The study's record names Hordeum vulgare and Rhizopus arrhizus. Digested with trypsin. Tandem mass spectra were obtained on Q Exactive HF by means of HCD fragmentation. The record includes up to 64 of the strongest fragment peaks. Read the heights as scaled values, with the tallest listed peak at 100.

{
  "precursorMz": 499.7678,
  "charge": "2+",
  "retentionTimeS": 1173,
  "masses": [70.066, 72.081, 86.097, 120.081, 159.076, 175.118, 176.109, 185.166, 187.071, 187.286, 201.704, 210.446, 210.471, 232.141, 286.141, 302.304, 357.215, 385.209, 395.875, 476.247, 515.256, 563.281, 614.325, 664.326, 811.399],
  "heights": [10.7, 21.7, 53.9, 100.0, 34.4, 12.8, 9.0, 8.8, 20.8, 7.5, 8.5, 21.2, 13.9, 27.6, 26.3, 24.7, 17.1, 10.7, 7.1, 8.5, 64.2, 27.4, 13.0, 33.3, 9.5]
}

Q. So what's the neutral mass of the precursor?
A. By the relation M = (m/z − 1.00728) × 2, M is 997.521 Da.

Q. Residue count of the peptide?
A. 10 amino acid residues.

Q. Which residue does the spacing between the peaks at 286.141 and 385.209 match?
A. The gap equals 99.068 and corresponds to valine (V), which has a residue mass of 99.068.

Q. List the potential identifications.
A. LGDVVPADGR
Est. probability: 99%

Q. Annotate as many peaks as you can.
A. 175.118 y1 | 232.141 y2 | 515.256 y5 | 614.325 y6 | 286.141 b3 | 385.209 b4 | 811.399 y8-17 | 357.215 a4 | 159.076 internal AD-28 | 187.071 internal AD | 70.066 immonium P | 72.081 immonium V | 86.097 immonium L/I